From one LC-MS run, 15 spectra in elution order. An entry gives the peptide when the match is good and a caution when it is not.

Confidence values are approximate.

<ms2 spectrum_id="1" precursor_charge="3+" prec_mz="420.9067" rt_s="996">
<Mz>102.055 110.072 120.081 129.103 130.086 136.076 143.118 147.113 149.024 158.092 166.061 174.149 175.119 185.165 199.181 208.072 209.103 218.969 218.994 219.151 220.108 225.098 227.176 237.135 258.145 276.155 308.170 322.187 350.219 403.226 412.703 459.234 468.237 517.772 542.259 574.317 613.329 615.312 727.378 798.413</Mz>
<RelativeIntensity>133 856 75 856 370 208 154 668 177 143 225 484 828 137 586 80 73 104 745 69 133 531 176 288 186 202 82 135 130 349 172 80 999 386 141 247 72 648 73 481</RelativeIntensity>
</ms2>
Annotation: 147.11 = y1+; 276.16 = y2+; 542.26 = y4+; 727.38 = y5+; 798.41 = y6+; 468.24 = y7++; 517.77 = y8++; 574.32 = y9++; 227.18 = b2+; 129.10 = y1-H2O+; 130.09 = y1-NH3+; 258.15 = y2-H2O+; 459.23 = y7-H2O++; 199.18 = a2+; 209.10 = internal HA; 237.14 = internal VH; 308.17 = internal VHA; 350.22 = internal LVH; 102.06 = immonium E; 110.07 = immonium H
Peptide matches:
  LLVHAK[Carbamidomethyl]HEEK	more likely than not

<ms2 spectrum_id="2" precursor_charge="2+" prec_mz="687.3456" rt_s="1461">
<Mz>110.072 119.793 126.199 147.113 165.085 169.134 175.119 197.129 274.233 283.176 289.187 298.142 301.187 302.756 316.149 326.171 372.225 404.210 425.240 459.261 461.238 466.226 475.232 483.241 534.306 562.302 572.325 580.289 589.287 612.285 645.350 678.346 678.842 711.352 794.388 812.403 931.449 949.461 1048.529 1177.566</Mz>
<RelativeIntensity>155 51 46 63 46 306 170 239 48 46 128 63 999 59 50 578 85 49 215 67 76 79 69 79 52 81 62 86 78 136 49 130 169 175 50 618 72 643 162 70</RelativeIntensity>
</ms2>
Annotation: 175.12 = y1+; 483.24 = y4+; 612.29 = y5+; 711.35 = y6+; 812.40 = y7+; 949.46 = y8+; 475.23 = y8++; 1048.53 = y9+; 1177.57 = y10+; 589.29 = y10++; 197.13 = b2+; 326.17 = b3+; 425.24 = b4+; 562.30 = b5+; 794.39 = y7-H2O+; 931.45 = y8-H2O+; 466.23 = y8-H2O++; 580.29 = y10-H2O++; 169.13 = a2+; 534.31 = a5+; 678.35 = precursor-H2O++; 678.84 = precursor-NH3++; 110.07 = immonium H
Peptide matches:
  PVEVHTVEGNHR	highly likely
Error: -5.9 ppm

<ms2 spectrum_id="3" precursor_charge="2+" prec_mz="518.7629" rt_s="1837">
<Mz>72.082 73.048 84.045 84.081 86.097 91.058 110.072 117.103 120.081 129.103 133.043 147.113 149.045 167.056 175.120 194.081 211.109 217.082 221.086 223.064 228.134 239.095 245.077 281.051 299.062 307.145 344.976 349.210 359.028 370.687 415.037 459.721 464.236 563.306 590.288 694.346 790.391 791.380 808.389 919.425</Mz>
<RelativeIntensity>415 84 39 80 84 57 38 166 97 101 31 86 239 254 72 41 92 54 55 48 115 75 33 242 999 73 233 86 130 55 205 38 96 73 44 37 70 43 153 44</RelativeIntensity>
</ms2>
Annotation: 147.11 = y1+; 349.21 = y3+; 464.24 = y4+; 563.31 = y5+; 694.35 = y6+; 808.39 = y7+; 228.13 = b2+; 129.10 = y1-H2O+; 919.43 = y8-NH3+; 459.72 = y8-H2O++; 211.11 = b2-NH3+; 72.08 = immonium V; 84.05 = immonium Q-NH3; 84.08 = immonium K-NH3
Peptide matches:
  VQNMVDTTK selected as M+1	almost certain
Protein: RH45712p (dokb, Q9VU75); Protein positions: 134-142

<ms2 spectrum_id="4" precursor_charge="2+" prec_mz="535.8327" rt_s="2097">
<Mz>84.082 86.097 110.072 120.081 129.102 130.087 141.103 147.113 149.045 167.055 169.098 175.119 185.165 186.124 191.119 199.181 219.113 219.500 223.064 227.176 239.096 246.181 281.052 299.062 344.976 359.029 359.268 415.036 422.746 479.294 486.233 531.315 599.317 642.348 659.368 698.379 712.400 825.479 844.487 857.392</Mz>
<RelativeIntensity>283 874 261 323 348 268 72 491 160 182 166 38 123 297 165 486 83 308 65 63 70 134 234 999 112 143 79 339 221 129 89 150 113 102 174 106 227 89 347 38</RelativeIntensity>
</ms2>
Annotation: 147.11 = y1+; 246.18 = y2+; 359.27 = y3+; 531.32 = y5+; 659.37 = y6+; 844.49 = y7+; 422.75 = y7++; 479.29 = y8++; 227.18 = b2+; 712.40 = b6+; 825.48 = b7+; 129.10 = y1-H2O+; 130.09 = y1-NH3+; 642.35 = y6-NH3+; 199.18 = a2+; 486.23 = internal K[Carbamidomethyl]QGD; 84.08 = immonium K-NH3; 86.10 = immonium L/I
Peptide matches:
  LIK[Carbamidomethyl]QGDIVK	more likely than not

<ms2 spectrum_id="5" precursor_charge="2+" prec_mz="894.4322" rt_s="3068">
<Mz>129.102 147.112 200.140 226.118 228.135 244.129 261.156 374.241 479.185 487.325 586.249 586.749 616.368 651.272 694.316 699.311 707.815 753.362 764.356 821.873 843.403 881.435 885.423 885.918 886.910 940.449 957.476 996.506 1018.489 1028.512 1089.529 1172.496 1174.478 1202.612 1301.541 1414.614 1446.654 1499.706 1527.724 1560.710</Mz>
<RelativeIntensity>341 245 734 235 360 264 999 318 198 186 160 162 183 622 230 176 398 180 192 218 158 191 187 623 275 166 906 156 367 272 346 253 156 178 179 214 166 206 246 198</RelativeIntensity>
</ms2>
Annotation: 147.11 = y1+; 261.16 = y2+; 374.24 = y3+; 487.33 = y4+; 616.37 = y5+; 881.44 = y7+; 1018.49 = y8+; 1089.53 = y9+; 1202.61 = y10+; 1560.71 = y13+; 228.14 = b2+; 586.25 = b5+; 1172.50 = b10+; 586.75 = b10++; 1301.54 = b11+; 651.27 = b11++; 1414.61 = b12+; 707.82 = b12++; 1527.72 = b13+; 764.36 = b13++; 129.10 = y1-H2O+; 244.13 = y2-NH3+; 699.31 = b12-NH3++; 200.14 = a2+; 1499.71 = a13+; 885.42 = precursor-H2O++; 885.92 = precursor-NH3++
Peptide matches:
  NLNDEIAHQDELINK and a sodium ion in place of a proton (+21.982 Da), position not fixed by the fragments	highly likely

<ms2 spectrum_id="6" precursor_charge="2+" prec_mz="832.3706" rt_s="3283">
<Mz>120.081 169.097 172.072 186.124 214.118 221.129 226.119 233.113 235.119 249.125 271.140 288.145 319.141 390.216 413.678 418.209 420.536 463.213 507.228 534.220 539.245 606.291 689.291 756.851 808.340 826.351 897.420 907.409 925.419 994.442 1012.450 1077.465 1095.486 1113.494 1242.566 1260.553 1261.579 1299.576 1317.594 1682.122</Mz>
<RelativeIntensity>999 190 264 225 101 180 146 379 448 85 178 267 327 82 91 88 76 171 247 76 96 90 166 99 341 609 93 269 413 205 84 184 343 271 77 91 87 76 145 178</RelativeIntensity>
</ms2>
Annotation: 233.11 = y2+; 235.12 = b2+; 507.23 = b5+; 826.35 = b8+; 413.68 = b8++; 925.42 = b9+; 463.21 = b9++; 1012.45 = b10+; 1113.49 = b11+; 1260.55 = b12+; 1317.59 = b13+; 534.22 = y5-NH3+; 288.15 = b3-H2O+; 808.34 = b8-H2O+; 907.41 = b9-H2O+; 994.44 = b10-H2O+; 1095.49 = b11-H2O+; 1242.57 = b12-H2O+; 1299.58 = b13-H2O+; 756.85 = b15-H2O++; 897.42 = a9+; 169.10 = internal PA; 172.07 = internal GN; 186.12 = internal NV-CO; 214.12 = internal NV; 221.13 = internal TF-CO; 249.13 = internal TF; 271.14 = internal GNV; 319.14 = internal NFG; 418.21 = internal FGNV; 120.08 = immonium F
Peptide matches:
  HPASNFGDVSTFGNVD	almost certain
Error: -0.5 ppm; Protein: Arginine kinase 1 (Argk1, P48610); Protein positions: 99-114

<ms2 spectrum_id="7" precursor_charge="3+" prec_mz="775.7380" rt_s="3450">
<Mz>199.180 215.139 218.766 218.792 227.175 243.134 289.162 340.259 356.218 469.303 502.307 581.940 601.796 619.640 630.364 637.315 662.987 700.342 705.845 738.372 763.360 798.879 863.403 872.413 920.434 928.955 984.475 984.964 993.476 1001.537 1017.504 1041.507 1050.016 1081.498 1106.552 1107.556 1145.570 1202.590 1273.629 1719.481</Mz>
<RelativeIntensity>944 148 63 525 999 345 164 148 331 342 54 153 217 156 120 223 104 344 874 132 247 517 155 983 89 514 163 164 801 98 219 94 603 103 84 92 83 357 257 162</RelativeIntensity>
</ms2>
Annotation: 289.16 = y3+; 502.31 = y5+; 630.36 = y6+; 1017.50 = y11+; 1145.57 = y12+; 1202.59 = y13+; 601.80 = y13++; 1273.63 = y14+; 637.32 = y14++; 705.85 = y15++; 763.36 = y16++; 798.88 = y17++; 872.41 = y18++; 928.96 = y19++; 993.48 = y20++; 1050.02 = y21++; 1106.55 = y22++; 227.18 = b2+; 340.26 = b3+; 469.30 = b4+; 863.40 = y18-H2O++; 920.43 = y19-NH3++; 984.48 = y20-H2O++; 984.96 = y20-NH3++; 1041.51 = y21-NH3++; 199.18 = a2+; 215.14 = internal IE-CO; 243.13 = internal IE; 356.22 = internal LIE
Peptide matches:
  LLIEIFADHAGQSGGGEQAK[Methyl]GGR	highly likely
Error: +2.1 ppm

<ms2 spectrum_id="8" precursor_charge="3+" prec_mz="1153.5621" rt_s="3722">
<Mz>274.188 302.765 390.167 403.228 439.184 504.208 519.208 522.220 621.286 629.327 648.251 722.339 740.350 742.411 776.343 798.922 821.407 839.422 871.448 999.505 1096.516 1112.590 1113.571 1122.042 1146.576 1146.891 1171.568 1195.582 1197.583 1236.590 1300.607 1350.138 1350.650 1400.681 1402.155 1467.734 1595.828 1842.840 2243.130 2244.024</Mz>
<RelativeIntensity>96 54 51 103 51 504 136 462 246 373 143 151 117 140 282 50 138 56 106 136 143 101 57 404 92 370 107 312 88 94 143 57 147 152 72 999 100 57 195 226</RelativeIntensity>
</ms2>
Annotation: 274.19 = y2+; 403.23 = y3+; 629.33 = y5+; 742.41 = y6+; 871.45 = y7+; 999.51 = y8+; 1112.59 = y9+; 1467.73 = y12+; 1595.83 = y13+; 1122.04 = y18++; 1171.57 = y19++; 1300.61 = y21++; 1350.14 = y22++; 1400.68 = y23++; 439.18 = b4-NH3+; 740.35 = b7-NH3+; 839.42 = b8-NH3+; 1096.52 = b10-H2O+; 1195.58 = b11-H2O+; 1842.84 = b16-H2O+; 1146.58 = precursor-H2O+++; 1146.89 = precursor-NH3+++; 390.17 = internal PYE; 519.21 = internal PYEE; 648.25 = internal PYEEE; 776.34 = internal PYEEEK; 1350.65 = y22++ M+1
Peptide matches:
  QPETTVTVEEVPYEEEKPEEIQELPEEVR selected as M+3	almost certain
Protein: Titin (sls, Q9I7U4)

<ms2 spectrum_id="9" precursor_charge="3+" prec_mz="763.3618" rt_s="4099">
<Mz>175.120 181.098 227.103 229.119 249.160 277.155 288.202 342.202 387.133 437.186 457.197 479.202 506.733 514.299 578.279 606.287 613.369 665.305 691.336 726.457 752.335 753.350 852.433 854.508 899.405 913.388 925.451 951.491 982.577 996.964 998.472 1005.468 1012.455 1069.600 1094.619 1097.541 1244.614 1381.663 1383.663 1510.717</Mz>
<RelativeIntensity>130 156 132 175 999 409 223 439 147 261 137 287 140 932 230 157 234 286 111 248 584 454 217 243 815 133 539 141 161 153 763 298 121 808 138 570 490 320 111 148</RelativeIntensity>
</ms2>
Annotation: 175.12 = y1+; 479.20 = y4+; 578.28 = y5+; 665.31 = y6+; 752.34 = y7+; 899.41 = y8+; 998.47 = y9+; 1097.54 = y10+; 1244.61 = y11+; 1381.66 = y12+; 691.34 = y12++; 1510.72 = y13+; 925.45 = y16++; 1005.47 = y17++; 277.16 = b2+; 437.19 = b3+; 996.96 = y17-NH3++; 249.16 = a2+; 227.10 = internal PE; 387.13 = internal C[Carbamidomethyl]PE; 606.29 = internal PELEH
Peptide matches:
  IYC[Carbamidomethyl]PELEHFVVFSSVSC[Carbamidomethyl]GR selected as M+2	almost certain

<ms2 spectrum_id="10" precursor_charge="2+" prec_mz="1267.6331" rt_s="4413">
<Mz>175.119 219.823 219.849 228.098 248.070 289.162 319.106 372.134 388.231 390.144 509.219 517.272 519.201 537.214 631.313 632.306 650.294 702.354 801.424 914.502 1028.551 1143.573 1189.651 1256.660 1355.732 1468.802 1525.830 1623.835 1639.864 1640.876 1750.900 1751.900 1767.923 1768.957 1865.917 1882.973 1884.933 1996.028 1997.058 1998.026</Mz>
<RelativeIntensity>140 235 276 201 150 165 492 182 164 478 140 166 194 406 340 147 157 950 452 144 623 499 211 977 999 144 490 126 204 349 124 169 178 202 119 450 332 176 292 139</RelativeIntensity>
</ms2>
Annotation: 175.12 = y1+; 289.16 = y2+; 388.23 = y3+; 517.27 = y4+; 631.31 = y5+; 702.35 = y6+; 801.42 = y7+; 914.50 = y8+; 1028.55 = y9+; 1143.57 = y10+; 1256.66 = y11+; 1355.73 = y12+; 1468.80 = y13+; 1525.83 = y14+; 1639.86 = y15+; 1767.92 = y16+; 1882.97 = y17+; 1996.03 = y18+; 248.07 = b2+; 319.11 = b3+; 390.14 = b4+; 537.21 = b5+; 650.29 = b6+; 1750.90 = y16-NH3+; 1865.92 = y17-NH3+; 372.13 = b4-H2O+; 519.20 = b5-H2O+; 1884.93 = b18-NH3+; 509.22 = a5+; 1640.88 = y15+ M+1; 1751.90 = y16-NH3+ M+1
Peptide matches:
  SC[Carbamidomethyl]AAFIDQNGIVLDNLVANEVNR selected as M+2	almost certain

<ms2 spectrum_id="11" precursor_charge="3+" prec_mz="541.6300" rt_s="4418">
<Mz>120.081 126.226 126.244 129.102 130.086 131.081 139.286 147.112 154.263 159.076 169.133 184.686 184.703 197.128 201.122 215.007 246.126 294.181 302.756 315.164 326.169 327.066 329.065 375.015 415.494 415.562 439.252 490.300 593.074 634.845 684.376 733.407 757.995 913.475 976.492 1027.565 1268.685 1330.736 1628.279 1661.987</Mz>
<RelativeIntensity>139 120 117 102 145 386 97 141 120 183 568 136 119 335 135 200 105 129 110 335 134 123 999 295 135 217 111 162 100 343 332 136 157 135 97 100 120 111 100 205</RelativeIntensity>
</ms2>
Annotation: 147.11 = y1+; 294.18 = y2+; 197.13 = y3++; 490.30 = y4+; 1268.69 = y11+; 634.85 = y11++; 684.38 = y12++; 159.08 = b2+; 129.10 = y1-H2O+; 130.09 = y1-NH3+; 131.08 = a2+; 315.16 = internal LSN; 120.08 = immonium F
Peptide matches:
  ASPVELLSLSNPVFK plus a sodium ion in place of a proton (+21.982 Da), site not determined	highly likely

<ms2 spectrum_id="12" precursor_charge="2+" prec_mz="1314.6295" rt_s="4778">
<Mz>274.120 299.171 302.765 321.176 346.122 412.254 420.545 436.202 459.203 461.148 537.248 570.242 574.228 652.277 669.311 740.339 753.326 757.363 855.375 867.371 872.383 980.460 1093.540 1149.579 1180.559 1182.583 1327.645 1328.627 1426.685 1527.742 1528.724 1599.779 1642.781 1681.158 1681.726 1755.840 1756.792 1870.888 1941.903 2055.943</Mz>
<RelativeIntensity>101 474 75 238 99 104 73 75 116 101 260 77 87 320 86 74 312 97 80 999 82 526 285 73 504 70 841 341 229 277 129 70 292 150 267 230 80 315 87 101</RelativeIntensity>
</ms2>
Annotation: 321.18 = y3+; 436.20 = y4+; 537.25 = y5+; 652.28 = y6+; 753.33 = y7+; 867.37 = y8+; 980.46 = y9+; 1093.54 = y10+; 1180.56 = y11+; 1327.65 = y12+; 1426.69 = y13+; 1527.74 = y14+; 1642.78 = y15+; 1755.84 = y16+; 1870.89 = y17+; 1941.90 = y18+; 2055.94 = y19+; 299.17 = b3+; 412.25 = b4+; 757.36 = b7+; 872.38 = b8+; 669.31 = b6-NH3+; 740.34 = b7-NH3+; 855.38 = b8-NH3+; 274.12 = internal LC[Carbamidomethyl]; 459.20 = internal GQLC[Carbamidomethyl]
Peptide matches:
  LGQLC[Carbamidomethyl]NADLDTVFSLINTDTDSSK selected as M+1	almost certain

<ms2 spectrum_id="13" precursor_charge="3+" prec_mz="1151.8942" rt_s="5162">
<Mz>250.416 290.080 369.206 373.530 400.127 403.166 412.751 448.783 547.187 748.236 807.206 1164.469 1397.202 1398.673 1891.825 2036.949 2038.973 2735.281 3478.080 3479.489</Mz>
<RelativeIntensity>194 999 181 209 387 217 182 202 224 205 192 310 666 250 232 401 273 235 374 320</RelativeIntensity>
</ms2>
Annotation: 1164.47 = y10+; 2036.95 = y18+; 1397.20 = y26++; 547.19 = b4+; 400.13 = b3-H2O+; 1398.67 = b13-H2O+; 403.17 = internal C[Carbamidomethyl]EI
Peptide matches:
  EQC[Carbamidomethyl]EIPIYAAAGLPELAHVILGFEGC[Carbamidomethyl]SHQDK selected as M+1	about even

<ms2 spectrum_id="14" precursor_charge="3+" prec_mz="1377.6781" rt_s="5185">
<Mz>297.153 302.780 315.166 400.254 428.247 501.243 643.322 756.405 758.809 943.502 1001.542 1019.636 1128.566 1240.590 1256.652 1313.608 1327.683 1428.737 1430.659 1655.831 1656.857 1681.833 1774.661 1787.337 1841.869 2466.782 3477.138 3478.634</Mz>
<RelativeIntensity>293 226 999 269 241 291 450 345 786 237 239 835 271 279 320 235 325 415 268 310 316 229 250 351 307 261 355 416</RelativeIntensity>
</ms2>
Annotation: 501.24 = y3+; 643.32 = y5+; 756.41 = y6+; 1128.57 = y9+; 1256.65 = y10+; 1327.68 = y11+; 1428.74 = y12+; 1655.83 = y15+; 1787.34 = y33++; 315.17 = b3+; 428.25 = b4+; 297.15 = b3-H2O+; 400.25 = a4+
Peptide matches:
  SLNIQPDYIIGHSVGELGC[Carbamidomethyl]AYADGGLTAQQMILAAYYR selected as M+2	highly likely
Protein: Fatty acid synthase (FASN3, Q7PLB8); Protein positions: 593-630

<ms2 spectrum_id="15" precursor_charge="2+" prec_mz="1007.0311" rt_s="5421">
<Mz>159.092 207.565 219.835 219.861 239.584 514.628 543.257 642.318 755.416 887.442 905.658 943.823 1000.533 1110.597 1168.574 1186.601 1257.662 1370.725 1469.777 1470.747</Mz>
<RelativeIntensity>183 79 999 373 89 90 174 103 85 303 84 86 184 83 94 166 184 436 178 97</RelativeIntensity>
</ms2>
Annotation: 887.44 = y8+; 1000.53 = y9+; 1186.60 = y10+; 1257.66 = y11+; 1370.73 = y12+; 1469.78 = y13+; 543.26 = b5+; 642.32 = b6+; 755.42 = b7+; 1168.57 = y10-H2O+; 159.09 = immonium W
Peptide matches:
  DGIWAVLAWISVMQHTGK selected as M+1	highly likely
Protein: Phosphoglucomutase 1 (Pgm1, Q9VUY9); Protein positions: 390-407

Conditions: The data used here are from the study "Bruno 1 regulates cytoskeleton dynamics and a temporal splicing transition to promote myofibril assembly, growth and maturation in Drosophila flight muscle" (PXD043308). The specimen is from Drosophila melanogaster. Peptides were generated by digestion with trypsin. These are HCD spectra acquired on Q Exactive HF.